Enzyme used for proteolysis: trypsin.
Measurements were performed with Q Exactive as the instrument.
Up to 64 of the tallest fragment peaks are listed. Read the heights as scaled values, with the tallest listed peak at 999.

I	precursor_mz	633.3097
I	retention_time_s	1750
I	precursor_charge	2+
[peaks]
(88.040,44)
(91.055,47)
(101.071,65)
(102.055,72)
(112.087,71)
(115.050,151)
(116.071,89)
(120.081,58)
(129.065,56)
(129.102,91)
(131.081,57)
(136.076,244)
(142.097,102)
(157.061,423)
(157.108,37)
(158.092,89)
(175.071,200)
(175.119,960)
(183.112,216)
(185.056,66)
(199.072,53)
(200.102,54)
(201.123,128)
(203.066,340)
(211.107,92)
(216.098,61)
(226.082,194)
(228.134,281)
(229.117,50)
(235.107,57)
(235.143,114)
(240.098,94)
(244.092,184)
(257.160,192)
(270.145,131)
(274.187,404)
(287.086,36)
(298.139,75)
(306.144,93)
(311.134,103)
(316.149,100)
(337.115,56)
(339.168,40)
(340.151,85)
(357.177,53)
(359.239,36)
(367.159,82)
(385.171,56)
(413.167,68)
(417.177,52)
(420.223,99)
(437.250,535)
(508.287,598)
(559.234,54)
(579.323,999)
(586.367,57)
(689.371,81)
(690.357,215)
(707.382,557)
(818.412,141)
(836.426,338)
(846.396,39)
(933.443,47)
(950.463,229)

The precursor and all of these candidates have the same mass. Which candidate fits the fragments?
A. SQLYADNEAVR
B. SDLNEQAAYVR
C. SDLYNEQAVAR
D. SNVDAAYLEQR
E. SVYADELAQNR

B fits best. The counts of b and y ions that match are 3 for A, 11 for B, 4 for C, 1 for D and 1 for E.

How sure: firm
Peak identities:
ion	m/z
y5	579.32
y1	175.12
y4	508.29
y6	707.38
y3	437.25
y2	274.19
b2	203.07
y7	836.43
internal LN	228.13
imm(Y)	136.08
y8	950.46
y6-NH3	690.36
a2	175.07
internal NE-H2O	226.08
y2-NH3	257.16
internal NE	244.09
y7-H2O	818.41
internal DL-CO	201.12
b3	316.15
y3-NH3	420.22
internal AAY	306.14
y1-NH3	158.09
b3-H2O	298.14
imm(E)	102.06
imm(R-NH3)	112.09
b4-NH3	413.17
b2-H2O	185.06
imm(Q)	101.07
internal NE-CO	216.10
internal AY	235.11
b5	559.23
internal QA	200.10
internal LNE	357.18
internal DL	229.12
y8-NH3	933.44
imm(D)	88.04
internal LNE-H2O	339.17
y1-H2O	157.11